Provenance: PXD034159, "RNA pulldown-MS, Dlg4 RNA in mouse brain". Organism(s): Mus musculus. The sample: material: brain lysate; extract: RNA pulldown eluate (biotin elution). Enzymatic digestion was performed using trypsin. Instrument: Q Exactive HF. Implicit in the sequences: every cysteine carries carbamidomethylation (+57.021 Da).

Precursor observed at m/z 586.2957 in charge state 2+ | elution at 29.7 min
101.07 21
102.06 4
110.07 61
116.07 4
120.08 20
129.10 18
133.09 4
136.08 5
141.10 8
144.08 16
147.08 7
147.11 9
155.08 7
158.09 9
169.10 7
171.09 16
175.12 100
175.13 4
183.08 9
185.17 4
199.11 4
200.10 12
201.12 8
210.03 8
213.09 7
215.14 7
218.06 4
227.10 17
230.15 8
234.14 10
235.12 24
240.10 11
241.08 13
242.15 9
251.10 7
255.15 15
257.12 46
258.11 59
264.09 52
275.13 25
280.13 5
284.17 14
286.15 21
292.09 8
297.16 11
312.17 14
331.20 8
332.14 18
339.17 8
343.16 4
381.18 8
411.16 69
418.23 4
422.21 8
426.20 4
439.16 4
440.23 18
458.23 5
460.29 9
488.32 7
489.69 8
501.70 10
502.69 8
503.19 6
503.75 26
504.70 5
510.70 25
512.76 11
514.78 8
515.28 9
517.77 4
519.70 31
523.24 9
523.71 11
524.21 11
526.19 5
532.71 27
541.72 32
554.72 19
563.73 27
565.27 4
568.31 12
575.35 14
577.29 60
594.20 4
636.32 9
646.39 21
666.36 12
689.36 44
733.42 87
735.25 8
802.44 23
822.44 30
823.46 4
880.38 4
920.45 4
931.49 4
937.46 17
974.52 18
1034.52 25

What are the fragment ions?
{"y1": 175.12, "y6": 666.36, "y8": 822.44, "y9": 937.46, "y10": 1034.52, "y10^2": 517.77, "b2": 235.12, "y1-NH3": 158.09, "y9-NH3": 920.45, "b3-H2O": 332.14, "b6-H2O^2": 280.13, "prec-H2O^2": 577.29, "internal DGVA": 343.16, "imm(H)": 110.07, "imm(F)": 120.08}

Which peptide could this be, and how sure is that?
HPDGVASVSFR [very high]

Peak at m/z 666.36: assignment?
You are looking at y6 at m/z 666.36, which corresponds to the last 6 residues (ASVSFR), charge 1+.

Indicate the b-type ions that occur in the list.
b2.

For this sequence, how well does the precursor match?
-1.1 ppm, based on a calculated m/z of 586.2964.

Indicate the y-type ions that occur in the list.
y1, y6, y8, y9 and y10.